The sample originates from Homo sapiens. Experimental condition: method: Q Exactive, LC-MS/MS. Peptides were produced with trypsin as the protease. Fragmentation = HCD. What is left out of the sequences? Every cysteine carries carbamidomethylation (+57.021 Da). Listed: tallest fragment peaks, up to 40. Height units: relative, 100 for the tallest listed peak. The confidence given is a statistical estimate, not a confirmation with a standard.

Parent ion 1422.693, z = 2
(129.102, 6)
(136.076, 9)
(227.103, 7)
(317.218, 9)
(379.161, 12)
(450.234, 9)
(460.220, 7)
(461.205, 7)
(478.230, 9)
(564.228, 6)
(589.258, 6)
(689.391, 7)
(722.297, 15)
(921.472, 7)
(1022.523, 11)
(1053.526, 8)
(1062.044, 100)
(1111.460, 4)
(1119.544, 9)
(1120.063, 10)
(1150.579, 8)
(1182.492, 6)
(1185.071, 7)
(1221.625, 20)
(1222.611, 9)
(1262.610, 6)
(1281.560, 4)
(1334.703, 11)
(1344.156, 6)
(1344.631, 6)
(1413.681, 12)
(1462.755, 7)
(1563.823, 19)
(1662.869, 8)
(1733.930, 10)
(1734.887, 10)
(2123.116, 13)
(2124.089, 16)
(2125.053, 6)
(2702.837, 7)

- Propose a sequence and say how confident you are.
  ASYGVEDPEYAVTQLAQTTMRSELGK (99%)

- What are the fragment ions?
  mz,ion
129.102,y1-H2O
136.076,Y immonium
227.103,PE internal
317.218,y3
379.161,b4
450.234,a5
460.220,b5-H2O
461.205,PEYA internal
478.230,b5
589.258,b6-H2O
689.391,y6
722.297,b7
921.472,y8
1022.523,y9
1053.526,y19-NH3^2
1062.044,y19^2
1111.460,b10
1119.544,y20^2
1150.579,y10
1182.492,b11
1221.625,y11
1281.560,b12
1334.703,y12
1413.681,prec-H2O^2
1462.755,y13
1563.823,y14
1662.869,y15
1733.930,y16
2123.116,y19

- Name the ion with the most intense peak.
  Ion y19^2 is the peak at m/z 1062.044: the last 19 residues (PEYAVTQLAQTTMRSELGK), charge 2+.